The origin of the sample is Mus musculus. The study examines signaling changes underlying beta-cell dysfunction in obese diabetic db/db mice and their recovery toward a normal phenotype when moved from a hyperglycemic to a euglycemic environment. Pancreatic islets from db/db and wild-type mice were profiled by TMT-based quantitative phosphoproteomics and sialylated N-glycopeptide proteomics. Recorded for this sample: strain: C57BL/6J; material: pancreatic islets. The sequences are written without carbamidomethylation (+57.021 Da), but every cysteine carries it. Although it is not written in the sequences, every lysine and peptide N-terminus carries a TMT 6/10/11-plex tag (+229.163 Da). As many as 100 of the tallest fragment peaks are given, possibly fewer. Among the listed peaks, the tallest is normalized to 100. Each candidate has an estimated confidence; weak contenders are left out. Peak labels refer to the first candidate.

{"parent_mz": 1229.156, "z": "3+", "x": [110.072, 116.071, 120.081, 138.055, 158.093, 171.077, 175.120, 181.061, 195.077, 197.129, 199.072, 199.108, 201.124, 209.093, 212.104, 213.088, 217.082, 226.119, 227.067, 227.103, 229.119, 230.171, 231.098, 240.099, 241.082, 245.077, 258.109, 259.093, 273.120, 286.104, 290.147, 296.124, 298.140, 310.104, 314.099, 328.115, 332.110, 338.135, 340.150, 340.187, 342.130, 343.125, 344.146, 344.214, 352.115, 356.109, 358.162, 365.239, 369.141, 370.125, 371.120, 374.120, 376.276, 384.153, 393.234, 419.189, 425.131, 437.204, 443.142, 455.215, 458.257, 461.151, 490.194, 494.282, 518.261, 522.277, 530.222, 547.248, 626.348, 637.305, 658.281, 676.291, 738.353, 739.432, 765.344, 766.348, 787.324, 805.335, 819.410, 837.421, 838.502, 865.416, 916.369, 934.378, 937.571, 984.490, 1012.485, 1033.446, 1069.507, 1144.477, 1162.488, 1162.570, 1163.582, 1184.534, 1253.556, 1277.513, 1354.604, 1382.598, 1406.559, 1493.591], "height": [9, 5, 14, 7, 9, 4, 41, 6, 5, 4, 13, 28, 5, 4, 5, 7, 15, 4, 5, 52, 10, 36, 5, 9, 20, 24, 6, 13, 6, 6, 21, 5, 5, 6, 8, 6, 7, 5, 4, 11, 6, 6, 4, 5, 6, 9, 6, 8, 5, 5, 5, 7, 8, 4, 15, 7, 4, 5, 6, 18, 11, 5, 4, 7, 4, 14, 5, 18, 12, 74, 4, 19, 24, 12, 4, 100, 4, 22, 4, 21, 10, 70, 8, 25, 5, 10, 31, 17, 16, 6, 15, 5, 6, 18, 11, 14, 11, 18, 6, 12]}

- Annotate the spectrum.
  175.120 y1; 290.147 y2; 419.189 y3; 547.248 y4; 676.291 y5; 805.335 y6; 934.378 y7; 1033.446 y8; 1162.488 y9; 1277.513 y10; 1406.559 y11; 1493.591 y12; 393.234 b1; 522.277 b2; 637.305 b3; 766.348 b4; 865.416 b5; 1012.485 b6; 1069.507 b7; 1184.534 b8; 158.093 y1-NH3; 273.120 y2-NH3; 530.222 y4-NH3; 658.281 y5-H2O; 787.324 y6-H2O; 916.369 y7-H2O; 1144.477 y9-H2O; 1253.556 b9-H3PO4; 1382.598 b10-H3PO4; 365.239 a1; 494.282 a2; 738.353 a4; 837.421 a5; 984.490 a6; 199.072 internal ES-H2O; 199.108 internal EP-CO; 201.124 internal EV-CO; 209.093 internal EP-H2O; 217.082 internal ES; 227.067 internal ED-H2O; 227.103 internal EP; 229.119 internal EV; 231.098 internal EE-CO; 240.099 internal EQ-H2O; 241.082 internal EE-H2O; 245.077 internal ED; 258.109 internal EQ; 259.093 internal EE; 314.099 internal SED-H2O; 332.110 internal SED; 340.150 internal ELD-H2O; 340.187 internal PEL; 344.146 internal DEV; 356.109 internal EDE-H2O; 358.162 internal ELD; 374.120 internal EDE; 455.215 internal PELD; 461.151 internal DEES; 120.081 imm(F); 230.171 whole tag

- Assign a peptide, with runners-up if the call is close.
  YEDEVFGDS(+79.97)EPELDEESEDEVEEEQEDR (prob. 0.95); or YEDEVFGDSEPELDEES(+79.97)EDEVEEEQEDR (prob. 0.05)
The fragments leave the site open.

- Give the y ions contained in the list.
  y1, y2, y3, y4, y5, y6, y7, y8, y9, y10, y11 and y12.

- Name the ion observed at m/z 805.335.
  For m/z 805.335, the assignment is y6: the last 6 residues (EEQEDR), charge 1+.